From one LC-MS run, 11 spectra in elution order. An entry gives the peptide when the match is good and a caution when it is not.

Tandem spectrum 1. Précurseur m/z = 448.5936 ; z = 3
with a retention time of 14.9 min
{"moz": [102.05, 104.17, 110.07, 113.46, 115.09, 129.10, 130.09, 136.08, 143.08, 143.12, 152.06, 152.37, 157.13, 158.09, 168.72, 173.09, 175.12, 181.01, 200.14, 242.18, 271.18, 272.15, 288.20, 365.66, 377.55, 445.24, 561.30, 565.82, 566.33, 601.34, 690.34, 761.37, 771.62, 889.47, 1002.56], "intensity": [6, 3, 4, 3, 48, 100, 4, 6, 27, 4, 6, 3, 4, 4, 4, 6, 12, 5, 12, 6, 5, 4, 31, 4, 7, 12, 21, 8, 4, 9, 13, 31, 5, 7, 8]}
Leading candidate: AAAKLKAEGSEIR
Match confidence: very strong, 99%
Calculated mass: 1342.7569 Da
Mass error: +1.6 ppm
Share of listed intensity explained: 62%
Cleavages seen: 9 of 12
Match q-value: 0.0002
From protein: Protein disulfide-isomerase (P4hb, P09103)
Protein positions: 68-80
Organism: Mus musculus
Assignments: immonium E at 102.05, a2+ at 115.09, b2+ at 143.08, y1-NH3+ at 158.09, y1+ at 175.12, int. AK at 200.14, int. KL at 242.18, y2-NH3+ at 271.18, y5-H2O++ at 272.15, y2+ at 288.20, y10+++ at 377.55, y8++ at 445.24, y5+ at 561.30, y10++ at 565.82, y11++ at 601.34, y6+ at 690.34, y7+ at 761.37, y8+ at 889.47, y9+ at 1002.56

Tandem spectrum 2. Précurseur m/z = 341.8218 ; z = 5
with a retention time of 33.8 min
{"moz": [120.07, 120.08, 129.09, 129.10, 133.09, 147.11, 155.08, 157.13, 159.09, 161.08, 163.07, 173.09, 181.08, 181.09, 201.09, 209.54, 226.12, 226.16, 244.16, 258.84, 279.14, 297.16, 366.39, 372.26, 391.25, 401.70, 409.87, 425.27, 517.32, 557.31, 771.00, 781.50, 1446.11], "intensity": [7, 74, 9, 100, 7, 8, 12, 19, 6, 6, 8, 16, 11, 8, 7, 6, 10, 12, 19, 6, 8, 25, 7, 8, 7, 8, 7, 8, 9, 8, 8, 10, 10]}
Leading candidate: AEAIKALVKPQAIKPK
Match confidence: strong, 90%
Calculated mass: 1704.0662 Da
Mass error: +3.8 ppm
Share of listed intensity explained: 39%
Cleavages seen: 5 of 15
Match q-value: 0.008
Assignments: y1-H2O+ at 129.10, y1+ at 147.11, a2+ at 173.09, b2+ at 201.09, y2-H2O+ at 226.16, y2+ at 244.16, y3+ at 372.26, y7++ at 391.25, y7+ at 781.50

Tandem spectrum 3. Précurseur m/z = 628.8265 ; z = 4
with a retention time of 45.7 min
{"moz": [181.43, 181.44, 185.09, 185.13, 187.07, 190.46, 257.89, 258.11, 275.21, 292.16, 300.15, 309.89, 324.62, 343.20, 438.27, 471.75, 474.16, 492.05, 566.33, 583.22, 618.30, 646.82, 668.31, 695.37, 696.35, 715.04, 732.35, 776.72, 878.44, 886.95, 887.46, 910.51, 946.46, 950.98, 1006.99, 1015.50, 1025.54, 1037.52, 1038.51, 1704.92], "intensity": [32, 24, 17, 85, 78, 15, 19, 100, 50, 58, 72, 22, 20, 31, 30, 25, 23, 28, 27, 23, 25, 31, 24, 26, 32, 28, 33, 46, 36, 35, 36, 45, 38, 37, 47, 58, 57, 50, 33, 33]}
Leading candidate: LADALQELRAQHEDQVEQYKK
Match confidence: strong, 90%
Calculated mass: 2511.2718 Da
Mass error: +2.0 ppm
Share of listed intensity explained: 34%
Cleavages seen: 8 of 20
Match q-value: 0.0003
From protein: Prelamin-A/C (Lmna, P48678)
Protein positions: 241-261
Organism: Mus musculus
Assignments: b2+ at 185.13, int. ADA at 258.11, y2+ at 275.21, b3+ at 300.15, y3+ at 438.27, y4+ at 566.33, y5+ at 695.37, y19+++ at 776.72, y15++ at 950.98, y8+ at 1037.52

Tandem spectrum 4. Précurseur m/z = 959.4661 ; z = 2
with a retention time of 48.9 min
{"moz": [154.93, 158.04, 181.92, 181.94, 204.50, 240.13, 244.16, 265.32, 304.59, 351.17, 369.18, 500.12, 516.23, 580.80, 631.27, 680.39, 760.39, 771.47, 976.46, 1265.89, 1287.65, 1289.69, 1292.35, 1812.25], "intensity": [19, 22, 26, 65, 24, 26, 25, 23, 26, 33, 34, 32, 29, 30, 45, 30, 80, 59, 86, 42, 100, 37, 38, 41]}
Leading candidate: (pyro)-QKEFDPTITDGSLSGPSR
Match confidence: strong, 90%
Calculated mass: 1916.9116 Da
Mass error: +3.2 ppm
Share of listed intensity explained: 42%
Cleavages seen: 5 of 17
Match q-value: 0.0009
From protein: Caldesmon 1 (Cald1, E9QA15)
Protein positions: 118-135
Organism: Mus musculus
Assignments: b2+ at 240.13, b3-H2O+ at 351.17, b3+ at 369.18, b5+ at 631.27, y8+ at 760.39, y10+ at 976.46, y13+ at 1287.65

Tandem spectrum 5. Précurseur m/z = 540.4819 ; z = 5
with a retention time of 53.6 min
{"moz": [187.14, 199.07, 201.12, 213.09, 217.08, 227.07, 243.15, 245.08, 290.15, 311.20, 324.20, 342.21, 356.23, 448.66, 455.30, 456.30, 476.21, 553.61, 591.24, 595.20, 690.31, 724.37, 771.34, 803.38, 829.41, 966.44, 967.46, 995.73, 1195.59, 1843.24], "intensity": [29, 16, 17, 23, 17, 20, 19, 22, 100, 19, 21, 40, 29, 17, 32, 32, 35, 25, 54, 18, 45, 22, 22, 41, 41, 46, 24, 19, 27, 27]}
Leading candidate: GGKVLQEDTLPDLHTKYIVDADDR
Match confidence: strong, 90%
Calculated mass: 2697.3610 Da
Mass error: +4.5 ppm
Share of listed intensity explained: 57%
Cleavages seen: 9 of 23
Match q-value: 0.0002
From protein: Basigin (Bsg, P18572)
Protein positions: 174-197
Organism: Mus musculus
Assignments: int. DT-H2O at 199.07, int. PD at 213.09, int. DT at 217.08, int. ED-H2O at 227.07, b3+ at 243.15, int. ED at 245.08, y2+ at 290.15, b4-H2O+ at 324.20, b4+ at 342.21, b5+ at 455.30, y4+ at 476.21, y5+ at 591.24, y6+ at 690.31, y14++ at 829.41, y10+ at 1195.59

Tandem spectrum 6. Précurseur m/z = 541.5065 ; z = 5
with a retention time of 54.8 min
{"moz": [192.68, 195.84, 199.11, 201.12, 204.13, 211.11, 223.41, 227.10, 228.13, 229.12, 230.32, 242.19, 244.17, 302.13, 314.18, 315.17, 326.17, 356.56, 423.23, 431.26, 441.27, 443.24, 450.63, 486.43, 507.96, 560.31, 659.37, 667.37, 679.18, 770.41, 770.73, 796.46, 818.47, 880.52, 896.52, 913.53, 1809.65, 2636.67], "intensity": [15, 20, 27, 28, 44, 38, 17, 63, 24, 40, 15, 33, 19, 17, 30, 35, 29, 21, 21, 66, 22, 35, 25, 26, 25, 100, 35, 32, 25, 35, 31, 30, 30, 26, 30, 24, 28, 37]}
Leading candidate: LKKPDVDITAPKVDINAPEVEVQGK
Match confidence: strong, 90%
Calculated mass: 2702.4854 Da
Mass error: +3.9 ppm
Share of listed intensity explained: 39%
Cleavages seen: 7 of 24
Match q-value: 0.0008
From protein: AHNAK nucleoprotein (Ahnak, E9Q616)
Protein positions: 3101-3125
Organism: Mus musculus
Assignments: y2+ at 204.13, b2+ at 242.19, y3-H2O+ at 314.18, y3-NH3+ at 315.17, int. PEV at 326.17, y4+ at 431.26, y8++ at 443.24, y5+ at 560.31, y6+ at 659.37, y7-H2O+ at 770.41, b7+ at 796.46

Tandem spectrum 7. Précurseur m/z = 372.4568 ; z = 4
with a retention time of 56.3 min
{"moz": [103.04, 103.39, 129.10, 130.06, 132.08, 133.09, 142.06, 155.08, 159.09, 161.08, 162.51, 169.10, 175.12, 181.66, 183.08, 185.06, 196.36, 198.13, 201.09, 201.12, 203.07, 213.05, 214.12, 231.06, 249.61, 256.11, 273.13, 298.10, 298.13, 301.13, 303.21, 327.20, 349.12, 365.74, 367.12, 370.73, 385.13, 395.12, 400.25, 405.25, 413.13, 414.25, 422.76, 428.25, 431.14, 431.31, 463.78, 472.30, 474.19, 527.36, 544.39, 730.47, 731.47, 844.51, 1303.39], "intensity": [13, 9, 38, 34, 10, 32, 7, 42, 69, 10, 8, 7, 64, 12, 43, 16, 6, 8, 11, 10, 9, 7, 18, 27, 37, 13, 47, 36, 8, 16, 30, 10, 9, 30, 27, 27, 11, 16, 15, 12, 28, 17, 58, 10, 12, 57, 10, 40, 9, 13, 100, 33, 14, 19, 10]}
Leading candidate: EADDIVNWLKKR
Match confidence: very strong, 99%
Calculated mass: 1485.7940 Da
Mass error: +2.8 ppm
Share of listed intensity explained: 61%
Cleavages seen: 9 of 11
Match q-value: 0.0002
From protein: Protein disulfide-isomerase (P4hb, P09103)
Protein positions: 123-134
Organism: Mus musculus
Assignments: immonium W at 159.09, y1+ at 175.12, b2-H2O+ at 183.08, b2+ at 201.09, int. DD-CO at 203.07, int. VN at 214.12, int. DD at 231.06, int. NW-CO at 273.13, b3-H2O+ at 298.10, int. NW at 301.13, y2+ at 303.21, y5++ at 365.74, b4-H2O+ at 413.13, y6-NH3++ at 414.25, y6++ at 422.76, b4+ at 431.14, y3+ at 431.31, y7-NH3++ at 463.78, y7++ at 472.30, y4-NH3+ at 527.36, y4+ at 544.39, y5+ at 730.47, y6+ at 844.51

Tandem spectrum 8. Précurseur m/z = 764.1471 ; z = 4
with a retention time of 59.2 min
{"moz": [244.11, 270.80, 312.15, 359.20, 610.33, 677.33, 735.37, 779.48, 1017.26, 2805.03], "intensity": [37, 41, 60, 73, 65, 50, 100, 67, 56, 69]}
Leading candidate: VQGPKGLVEPVDVVDNADGTQTVNYVPSR
Match confidence: weak, 60%
Assignments: int. PVD at 312.15, y3+ at 359.20, b12++ at 610.33, y6+ at 735.37, b8+ at 779.48

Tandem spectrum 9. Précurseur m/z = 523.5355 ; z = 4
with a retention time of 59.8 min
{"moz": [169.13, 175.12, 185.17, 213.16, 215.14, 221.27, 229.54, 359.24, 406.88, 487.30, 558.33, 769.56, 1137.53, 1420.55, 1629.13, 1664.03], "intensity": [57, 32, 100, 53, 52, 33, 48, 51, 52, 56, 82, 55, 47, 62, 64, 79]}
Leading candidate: IVITGDAALDHDQALAQAIR
Match confidence: strong, 90%
Calculated mass: 2090.1120 Da
Mass error: +0.4 ppm
Share of listed intensity explained: 46%
Cleavages seen: 5 of 19
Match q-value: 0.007
From protein: Band 4.1-like protein 2 (Epb41l2, O70318)
Protein positions: 941-960
Organism: Mus musculus
Assignments: y1+ at 175.12, a2+ at 185.17, b2+ at 213.16, int. IT at 215.14, y3+ at 359.24, y4+ at 487.30, y5+ at 558.33

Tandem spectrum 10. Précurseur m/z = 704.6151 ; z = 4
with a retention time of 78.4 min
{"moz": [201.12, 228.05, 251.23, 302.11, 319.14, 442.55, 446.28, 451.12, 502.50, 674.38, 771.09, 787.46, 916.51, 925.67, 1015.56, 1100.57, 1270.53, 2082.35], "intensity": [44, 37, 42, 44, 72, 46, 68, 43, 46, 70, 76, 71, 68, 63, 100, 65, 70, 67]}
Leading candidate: NGFEPASLKEEVGEEAIVELVENGKK
Match confidence: strong, 90%
Calculated mass: 2814.4287 Da
Mass error: +0.9 ppm
Share of listed intensity explained: 55%
Cleavages seen: 7 of 25
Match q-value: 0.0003
From protein: Myosin-9 (Myh9, Q8VDD5)
Protein positions: 39-64
Organism: Mus musculus
Assignments: int. SL at 201.12, b3-NH3+ at 302.11, b3+ at 319.14, y4+ at 446.28, y6+ at 674.38, y7+ at 787.46, y8+ at 916.51, y9+ at 1015.56, y20++ at 1100.57

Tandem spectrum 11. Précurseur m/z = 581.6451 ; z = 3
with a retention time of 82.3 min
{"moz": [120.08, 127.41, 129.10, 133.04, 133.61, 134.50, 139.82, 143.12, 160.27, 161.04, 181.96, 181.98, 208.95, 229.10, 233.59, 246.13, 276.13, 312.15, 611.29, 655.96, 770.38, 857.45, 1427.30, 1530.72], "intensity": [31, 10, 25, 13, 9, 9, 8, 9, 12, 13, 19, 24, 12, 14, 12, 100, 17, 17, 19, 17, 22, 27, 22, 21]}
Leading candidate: C(cam)IESLIAVFQKYSGK
Match confidence: weak, 60%
Assignments: immonium F at 120.08, y1-H2O+ at 129.10, a1+ at 133.04, a2+ at 246.13, b13++ at 770.38, y7+ at 857.45

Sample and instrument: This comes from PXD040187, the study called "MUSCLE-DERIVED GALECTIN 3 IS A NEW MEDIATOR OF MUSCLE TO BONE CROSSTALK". Origin (species): Mus musculus. Cell proteins acetone-precipitated, dissolved in urea, trypsin-digested, reduced with DTT, alkylated with IAA, C18 cleanup; C18 Hypersil Gold 90 min gradient; Q Exactive DDA top7, CID with ion-trap fragment spectra; spectral counting. The proteins underwent trypsin digestion. Note that the instrument was Q Exactive.